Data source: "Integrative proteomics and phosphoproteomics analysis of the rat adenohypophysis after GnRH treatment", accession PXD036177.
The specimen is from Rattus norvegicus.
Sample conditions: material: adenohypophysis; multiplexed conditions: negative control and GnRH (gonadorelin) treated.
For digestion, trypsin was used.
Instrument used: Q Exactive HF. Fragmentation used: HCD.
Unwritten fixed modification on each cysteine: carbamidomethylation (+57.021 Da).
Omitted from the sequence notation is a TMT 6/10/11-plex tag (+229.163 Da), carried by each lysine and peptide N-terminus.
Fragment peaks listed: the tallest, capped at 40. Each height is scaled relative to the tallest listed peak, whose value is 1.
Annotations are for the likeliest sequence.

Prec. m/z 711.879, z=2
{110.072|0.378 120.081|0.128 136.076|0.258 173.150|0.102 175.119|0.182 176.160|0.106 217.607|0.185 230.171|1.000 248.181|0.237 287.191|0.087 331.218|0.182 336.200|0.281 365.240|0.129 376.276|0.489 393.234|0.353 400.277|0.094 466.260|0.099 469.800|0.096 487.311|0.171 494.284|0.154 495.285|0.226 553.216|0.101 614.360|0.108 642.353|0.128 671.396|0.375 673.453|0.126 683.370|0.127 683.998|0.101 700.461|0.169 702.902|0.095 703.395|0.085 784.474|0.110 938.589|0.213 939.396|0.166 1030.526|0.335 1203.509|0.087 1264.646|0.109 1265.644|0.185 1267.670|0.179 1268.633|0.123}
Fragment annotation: y1 = 376.28 | y3 = 683.37 | y6 = 1030.53 | b1 = 393.23 | a1 = 365.24 | F immonium = 120.08 | Y immonium = 136.08 | cleaved tag = 230.17
Ranked matches: {"YPYSCFK": 0.85}
Matched intensity: 36%; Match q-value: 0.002; Protein's organism: Rattus norvegicus; Neutral mass: 1421.743 Da; Order not shown by the fragments: P2-S4, C5-F6